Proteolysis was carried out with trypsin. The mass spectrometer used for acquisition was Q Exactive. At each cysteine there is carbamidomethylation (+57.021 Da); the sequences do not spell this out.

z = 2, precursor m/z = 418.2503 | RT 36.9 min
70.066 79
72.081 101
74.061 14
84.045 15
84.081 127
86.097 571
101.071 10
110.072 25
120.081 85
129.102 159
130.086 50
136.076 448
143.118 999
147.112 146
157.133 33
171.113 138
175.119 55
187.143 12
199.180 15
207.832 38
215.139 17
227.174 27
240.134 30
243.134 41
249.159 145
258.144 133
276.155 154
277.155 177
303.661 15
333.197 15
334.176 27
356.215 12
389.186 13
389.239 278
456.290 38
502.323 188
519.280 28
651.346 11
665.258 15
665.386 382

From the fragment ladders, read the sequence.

The neutral mass of the precursor (m/z 418.2503, 2+) is 834.486 Da.

Beginning at water plus a proton (19.018), read the y ions from the C-terminus:
y1 147.112: +128.094 = K
y2 276.155: +129.043 = E
y3 389.239: +113.084 = L/I
y4 502.323: +113.084 = L/I
y5 665.386: +163.063 = Y
Taking the last y ion from MH+ leaves 170.11 = possibly A + V, or G + L/I

Stepping through the b ions from the N-terminus, beginning from a proton (1.007):
b2 171.113: +170.106 = possibly A + V, or G + L/I
b3 334.176: +163.063 = Y

The steps fix [gap 170.106]YLLEK, where a mass stands for residues that they leave open. L is written for L/I.

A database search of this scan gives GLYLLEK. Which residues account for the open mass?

170.106: GL, 170.106 by calculation
Whole peptide: calculated 834.485 Da, measured 834.486.

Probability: 99%
Assigned peaks:
mz,ion
147.112,y1
276.155,y2
389.239,y3
502.323,y4
665.386,y5
333.197,y5++
171.113,b2
334.176,b3
129.102,y1-H2O
130.086,y1-NH3
258.144,y2-H2O
143.118,a2
199.180,int(LL-CO)
215.139,int(LE-CO)
227.174,int(LL)
243.134,int(LE)
249.159,int(LY-CO)
277.155,int(LY)
356.215,int(LLE)
519.280,int(YLLE)
84.045,E-H2O immonium
84.081,K-NH3 immonium
86.097,L/I immonium
136.076,Y immonium